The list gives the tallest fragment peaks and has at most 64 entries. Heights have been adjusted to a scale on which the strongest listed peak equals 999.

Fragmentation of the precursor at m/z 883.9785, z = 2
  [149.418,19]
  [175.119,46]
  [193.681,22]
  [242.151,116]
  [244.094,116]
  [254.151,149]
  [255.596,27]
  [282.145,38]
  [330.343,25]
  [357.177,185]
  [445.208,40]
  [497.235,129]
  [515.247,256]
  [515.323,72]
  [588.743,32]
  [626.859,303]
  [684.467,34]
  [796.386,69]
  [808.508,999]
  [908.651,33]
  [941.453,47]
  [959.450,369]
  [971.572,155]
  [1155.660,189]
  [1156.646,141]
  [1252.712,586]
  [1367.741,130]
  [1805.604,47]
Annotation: 175.12 [y1] | 808.51 [y7] | 971.57 [y8] | 1155.66 [y10] | 1252.71 [y11] | 626.86 [y11(2+)] | 1367.74 [y12] | 515.25 [b5] | 796.39 [b8] | 959.45 [b9] | 254.15 [b3-18] | 497.24 [b5-18] | 242.15 [int(LQ)] | 244.09 [int(QD)] | 282.15 [int(PPS)] | 357.18 [int(LQD)] | 445.21 [int(PPSY)]
Proposed sequence: ASLQDPPSYPPVQVIR (confidence 90%)
Modified residues: none
Elemental formula: C80H127N21O24
Theoretical neutral mass: 1765.9363 Da
Precursor mass error: +3.5 ppm
Taxon: Homo sapiens
Order taken from the database: A1-Q4, P7-S8, P10-I15

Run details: The biological material was derived from Homo sapiens. Peptide fragmentation: HCD.